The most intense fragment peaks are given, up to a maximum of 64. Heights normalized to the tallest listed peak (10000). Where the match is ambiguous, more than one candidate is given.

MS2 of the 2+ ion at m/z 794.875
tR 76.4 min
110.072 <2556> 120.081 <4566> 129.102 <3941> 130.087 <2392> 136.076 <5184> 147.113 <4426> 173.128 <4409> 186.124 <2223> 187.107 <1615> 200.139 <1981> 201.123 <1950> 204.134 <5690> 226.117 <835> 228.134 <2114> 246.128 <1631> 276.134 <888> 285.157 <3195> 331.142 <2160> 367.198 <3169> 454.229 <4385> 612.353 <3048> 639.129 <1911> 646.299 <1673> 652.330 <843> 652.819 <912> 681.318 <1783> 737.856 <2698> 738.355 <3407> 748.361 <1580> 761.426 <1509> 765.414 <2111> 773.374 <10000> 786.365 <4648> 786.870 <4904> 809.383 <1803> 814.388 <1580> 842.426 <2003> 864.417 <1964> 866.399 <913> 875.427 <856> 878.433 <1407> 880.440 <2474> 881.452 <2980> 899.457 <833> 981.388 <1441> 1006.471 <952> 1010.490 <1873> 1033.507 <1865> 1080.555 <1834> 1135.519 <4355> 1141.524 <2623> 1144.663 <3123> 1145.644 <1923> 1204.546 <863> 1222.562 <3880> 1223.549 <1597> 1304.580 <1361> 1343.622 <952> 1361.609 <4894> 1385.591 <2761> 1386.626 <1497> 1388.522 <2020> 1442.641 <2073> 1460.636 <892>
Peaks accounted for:
* 204.134 = y2
* 136.076 = Imm-Y
* 786.870 = parent-NH3 2+ isotope
* 1361.609 = y12
* 786.365 = parent-NH3 2+
* 147.113 = y1
* 454.229 = y4
* 1135.519 = b10
* 129.102 = y1-H2O
* 1222.562 = b11
* 738.355 = y13 2+ isotope
* 285.157 = b3
* 367.198 = y3
* 881.452 = y8
* 1385.591 = b12
* 737.856 = y13 2+
* 1141.524 = y10
* 130.087 = y1-NH3
* 186.124 = y2-H2O
* 228.134 = b2
* 1442.641 = b13
* 200.139 = a2
* 864.417 = b7
* 1010.490 = y9
* 681.318 = y12 2+
* 187.107 = y2-NH3
* 1304.580 = y11
* 1006.471 = b9
* 1343.622 = y12-H2O
* 1204.546 = b11-H2O
Proposed peptide: (+43.01)-ALGYMERAAESYGK, 99%
Modifications: carbamylation on the N-terminus | Share of listed intensity explained: 56% | Protein match: General transcription factor 3C polypeptide 3 (GTF3C3, Q9Y5Q9) | Location: 468-481 | Taxon: Homo sapiens | Neutral mass: 1587.735 Da | Residues the ladder does not order: none

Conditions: Taxon: Homo sapiens. Conditions of this sample: strain: U2OS; treatment: hydroxyurea; time: 24 h; extract: His10-SUMO-2 conjugate purification (denaturing). Protease for the digest: trypsin. How were the ions fragmented? By HCD.